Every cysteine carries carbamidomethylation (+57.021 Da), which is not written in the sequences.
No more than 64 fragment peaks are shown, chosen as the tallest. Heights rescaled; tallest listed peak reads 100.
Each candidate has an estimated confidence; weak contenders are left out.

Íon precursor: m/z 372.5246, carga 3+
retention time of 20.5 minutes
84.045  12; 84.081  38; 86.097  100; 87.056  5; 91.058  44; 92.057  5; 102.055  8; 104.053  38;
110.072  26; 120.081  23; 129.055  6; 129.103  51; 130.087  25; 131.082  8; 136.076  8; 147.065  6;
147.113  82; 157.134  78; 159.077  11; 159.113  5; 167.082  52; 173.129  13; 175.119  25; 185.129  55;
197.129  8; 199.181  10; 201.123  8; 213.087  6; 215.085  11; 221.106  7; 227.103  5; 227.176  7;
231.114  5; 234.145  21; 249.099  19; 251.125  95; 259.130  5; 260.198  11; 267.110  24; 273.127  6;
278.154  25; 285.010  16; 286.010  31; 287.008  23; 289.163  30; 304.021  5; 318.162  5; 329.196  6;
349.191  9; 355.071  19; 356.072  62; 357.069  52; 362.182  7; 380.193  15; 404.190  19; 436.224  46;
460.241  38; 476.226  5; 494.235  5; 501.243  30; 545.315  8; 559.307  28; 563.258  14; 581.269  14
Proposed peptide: EHINSVSAMK (prob. 99%)
Mods: none | Molecular formula: C46H78N14O16S | Monoisotopic mass: 1114.5441 Da | Mass error: +7.0 ppm | Explained intensity: 38% | Backbone bonds with an ion: 8 of 9 | Protein match: Cytoplasmic dynein 1 heavy chain 1 (Dync1h1, Q9JHU4) | Organism: Mus musculus | Order not fixed by the main ion series: E1-H2
Peak identities:
84.045  12 [imm(E-H2O)]; 84.081  38 [imm(K-NH3)]; 86.097  100 [imm(L/I)]; 87.056  5 [imm(N)]; 91.058  44 [?]; 92.057  5 [?]; 102.055  8 [a1]; 104.053  38 [imm(M)];
110.072  26 [imm(H)]; 120.081  23 [?]; 129.055  6 [?]; 129.103  51 [y1-H2O]; 130.087  25 [y1-NH3]; 131.082  8 [?]; 136.076  8 [?]; 147.065  6 [?];
147.113  82 [y1]; 157.134  78 [?]; 159.077  11 [?]; 159.113  5 [?]; 167.082  52 [?]; 173.129  13 [?]; 175.119  25 [?]; 185.129  55 [?];
197.129  8 [?]; 199.181  10 [?]; 201.123  8 [?]; 213.087  6 [?]; 215.085  11 [?]; 221.106  7 [?]; 227.103  5 [?]; 227.176  7 [?];
231.114  5 [?]; 234.145  21 [?]; 249.099  19 [b2-H2O]; 251.125  95 [?]; 259.130  5 [?]; 260.198  11 [?]; 267.110  24 [b2]; 273.127  6 [?];
278.154  25 [y2]; 285.010  16 [?]; 286.010  31 [?]; 287.008  23 [?]; 289.163  30 [?]; 304.021  5 [?]; 318.162  5 [?]; 329.196  6 [?];
349.191  9 [y3]; 355.071  19 [?]; 356.072  62 [?]; 357.069  52 [?]; 362.182  7 [b3-H2O]; 380.193  15 [b3]; 404.190  19 [?]; 436.224  46 [y4];
460.241  38 [?]; 476.226  5 [b4-H2O]; 494.235  5 [b4]; 501.243  30 [?]; 545.315  8 [?]; 559.307  28 [?]; 563.258  14 [b5-H2O]; 581.269  14 [b5]

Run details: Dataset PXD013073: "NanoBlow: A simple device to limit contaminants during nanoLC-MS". Species sampled: Mus musculus. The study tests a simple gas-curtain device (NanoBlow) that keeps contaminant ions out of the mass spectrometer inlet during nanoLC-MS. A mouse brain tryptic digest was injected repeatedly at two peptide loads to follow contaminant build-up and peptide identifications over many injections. Sample conditions: material: brain tryptic digest; dose: 100 ng peptide injected. Proteins were cut into peptides with trypsin. Fragment spectra were generated by HCD and measured on Q Exactive.